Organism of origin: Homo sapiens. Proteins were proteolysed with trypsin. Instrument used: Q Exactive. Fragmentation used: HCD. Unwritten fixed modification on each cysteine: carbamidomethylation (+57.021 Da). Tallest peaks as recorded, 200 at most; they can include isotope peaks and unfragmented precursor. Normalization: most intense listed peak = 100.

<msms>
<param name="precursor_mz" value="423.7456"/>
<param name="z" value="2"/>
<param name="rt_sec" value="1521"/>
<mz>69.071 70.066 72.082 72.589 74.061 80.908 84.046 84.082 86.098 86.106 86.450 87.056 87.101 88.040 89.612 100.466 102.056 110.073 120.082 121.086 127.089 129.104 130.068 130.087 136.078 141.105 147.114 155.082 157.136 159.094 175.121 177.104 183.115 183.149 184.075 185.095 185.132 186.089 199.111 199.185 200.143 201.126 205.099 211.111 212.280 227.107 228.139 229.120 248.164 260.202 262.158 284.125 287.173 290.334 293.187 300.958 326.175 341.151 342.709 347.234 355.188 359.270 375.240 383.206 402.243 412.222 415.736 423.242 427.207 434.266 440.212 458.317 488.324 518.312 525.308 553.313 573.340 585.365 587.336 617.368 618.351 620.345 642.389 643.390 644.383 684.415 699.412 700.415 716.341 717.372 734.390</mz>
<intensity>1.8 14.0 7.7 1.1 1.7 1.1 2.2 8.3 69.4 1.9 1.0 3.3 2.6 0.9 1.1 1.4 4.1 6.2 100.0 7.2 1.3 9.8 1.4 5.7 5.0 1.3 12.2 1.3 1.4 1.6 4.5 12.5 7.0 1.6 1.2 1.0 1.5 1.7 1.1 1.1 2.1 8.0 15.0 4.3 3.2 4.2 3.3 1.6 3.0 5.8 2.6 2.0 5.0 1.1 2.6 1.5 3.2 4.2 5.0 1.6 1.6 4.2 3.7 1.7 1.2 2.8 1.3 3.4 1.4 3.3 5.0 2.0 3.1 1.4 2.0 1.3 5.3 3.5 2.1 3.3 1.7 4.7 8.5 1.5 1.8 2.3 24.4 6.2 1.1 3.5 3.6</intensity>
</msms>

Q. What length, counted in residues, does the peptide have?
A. 8 amino acid residues.

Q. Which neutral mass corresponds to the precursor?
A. Using (m/z − 1.00728) × 2, the mass is 845.477 Da.

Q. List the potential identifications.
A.
1) FGGPEVLK [confident]

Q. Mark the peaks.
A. 120.082 = Imm-F, 86.098 = Imm-L/I, 699.412 = y7, 205.099 = b2, 70.066 = Imm-P, 177.104 = a2, 147.114 = y1, 129.104 = y1-H2O, 642.389 = y6, 84.082 = Imm-K-NH3, 201.126 = internal-EV-CO, 72.082 = Imm-V, 121.086 = Imm-F iso1, 700.415 = y7 iso1, 260.202 = y2, 130.087 = y1-NH3, 211.111 = internal-EV-H2O, 227.107 = internal-PE, 341.151 = internal-GGPE, 359.270 = y3, 102.056 = Imm-E, 585.365 = y5, 326.175 = internal-PEV, 293.187 = y5++, 84.046 = Imm-E-H2O, 284.125 = internal-GPE, 229.120 = internal-EV, 643.390 = y6 iso1, 127.089 = internal-GP-CO, 155.082 = internal-GP, 199.111 = internal-PE-CO

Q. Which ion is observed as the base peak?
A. The identity of the m/z 120.082 peak is Imm-F: the immonium ion of phenylalanine.